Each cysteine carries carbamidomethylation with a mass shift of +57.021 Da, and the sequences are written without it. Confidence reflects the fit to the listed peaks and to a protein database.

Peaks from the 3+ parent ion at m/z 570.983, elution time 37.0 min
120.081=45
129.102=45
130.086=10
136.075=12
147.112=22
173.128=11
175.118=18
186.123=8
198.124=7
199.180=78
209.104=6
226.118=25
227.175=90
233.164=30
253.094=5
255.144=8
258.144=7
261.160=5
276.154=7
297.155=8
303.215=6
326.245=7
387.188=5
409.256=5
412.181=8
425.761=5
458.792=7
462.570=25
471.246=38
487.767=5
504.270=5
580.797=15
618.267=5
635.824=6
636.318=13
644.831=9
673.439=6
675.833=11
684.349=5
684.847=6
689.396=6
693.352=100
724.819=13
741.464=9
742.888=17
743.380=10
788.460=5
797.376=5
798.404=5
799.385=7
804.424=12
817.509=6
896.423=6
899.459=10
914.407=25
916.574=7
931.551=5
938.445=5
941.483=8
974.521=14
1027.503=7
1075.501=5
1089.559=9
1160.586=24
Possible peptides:
  LLVPQADGEDELKKR - 99%
Molecular formula: C74H127N21O25
Explained intensity: 53%
Cleavages seen: 10 of 14
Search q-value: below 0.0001
Observed mass: 1709.927 Da
Residues whose order the peaks leave open: G8-E9, E11-K13
Ions assigned: y1 +R (175.118) | y2 +K (303.215) | y5 +ELK (673.439) | y6 +D (788.460) | y8 +GE (974.521) | y8(2+) (487.767) | y9 +D (1089.559) | y10 +A (1160.586) | y10(2+) (580.797) | y11(2+) +Q (644.831) | y12(2+) +P (693.352) | y12(3+) (462.570) | y13(2+) +V (742.888) | b2 +LL (227.175) | b3 +V (326.245) | y11-H2O(2+) (635.824) | y11-NH3(2+) (636.318) | y12-H2O(2+) (684.349) | y12-NH3(2+) (684.847) | a2 (199.180) | int(PQ-CO) (198.124) | int(PQ) (226.118) | int(PQA) (297.155) | int(PQAD) (412.181)

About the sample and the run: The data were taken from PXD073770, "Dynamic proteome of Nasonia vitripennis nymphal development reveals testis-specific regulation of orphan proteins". Organism of origin: Nasonia vitripennis. Cleaved with trypsin. Note that the instrument was Q Exactive HF.